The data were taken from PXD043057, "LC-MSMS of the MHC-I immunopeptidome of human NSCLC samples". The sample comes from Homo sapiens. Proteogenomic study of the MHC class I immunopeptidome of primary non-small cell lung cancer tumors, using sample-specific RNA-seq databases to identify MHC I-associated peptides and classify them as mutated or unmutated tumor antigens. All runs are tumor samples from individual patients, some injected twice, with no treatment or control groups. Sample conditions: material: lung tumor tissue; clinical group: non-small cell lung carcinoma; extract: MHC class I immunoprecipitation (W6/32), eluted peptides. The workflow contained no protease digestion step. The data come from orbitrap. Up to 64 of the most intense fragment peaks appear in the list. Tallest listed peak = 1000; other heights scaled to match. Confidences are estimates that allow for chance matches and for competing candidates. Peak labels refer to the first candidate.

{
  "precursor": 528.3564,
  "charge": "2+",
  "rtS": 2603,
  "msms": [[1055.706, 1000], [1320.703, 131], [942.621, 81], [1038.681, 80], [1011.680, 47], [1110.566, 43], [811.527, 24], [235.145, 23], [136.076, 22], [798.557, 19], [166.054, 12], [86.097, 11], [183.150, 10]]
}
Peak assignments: y7+ (798.56), b7+ (811.53), precursor+ (1055.71), L/I immonium (86.10)
Match: TRVKAVRIL
Est. probability: 0.90
PTMs: none
Calculated mass: 1054.6975 Da
Mass error: +0.7 ppm
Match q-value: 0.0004